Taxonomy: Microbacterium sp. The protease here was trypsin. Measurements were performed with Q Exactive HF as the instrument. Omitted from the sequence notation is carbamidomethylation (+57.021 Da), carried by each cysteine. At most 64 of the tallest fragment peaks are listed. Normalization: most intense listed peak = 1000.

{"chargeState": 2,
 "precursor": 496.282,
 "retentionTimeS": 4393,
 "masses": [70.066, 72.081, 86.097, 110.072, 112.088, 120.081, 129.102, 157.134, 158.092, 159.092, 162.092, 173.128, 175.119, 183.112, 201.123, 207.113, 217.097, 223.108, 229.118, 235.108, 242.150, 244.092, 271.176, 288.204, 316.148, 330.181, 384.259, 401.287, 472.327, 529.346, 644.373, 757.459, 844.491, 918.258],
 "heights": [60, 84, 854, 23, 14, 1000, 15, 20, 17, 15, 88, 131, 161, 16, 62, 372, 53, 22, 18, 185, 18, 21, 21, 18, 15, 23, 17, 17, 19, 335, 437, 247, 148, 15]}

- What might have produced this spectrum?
  FSIDGALLR
Assignment confidence: near certain

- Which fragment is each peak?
  120.081: Imm-F, 86.097: Imm-L/I, 644.373: y6, 207.113: a2, 529.346: y5, 757.459: y7, 235.108: b2, 175.119: y1, 844.491: y8, 173.128: int. SI-CO, 201.123: int. SI, 217.097: b2-H2O, 330.181: b3-H2O, 244.092: int. DGA, 271.176: y2-NH3, 472.327: y4, 242.150: int. GAL, 288.204: y2, 229.118: int. ID, 384.259: y3-NH3, 158.092: y1-NH3, 401.287: y3, 183.112: int. SI-H2O, 112.088: Imm-R-NH3

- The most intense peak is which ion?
  At m/z 120.081: Imm-F, corresponding to the immonium ion of phenylalanine.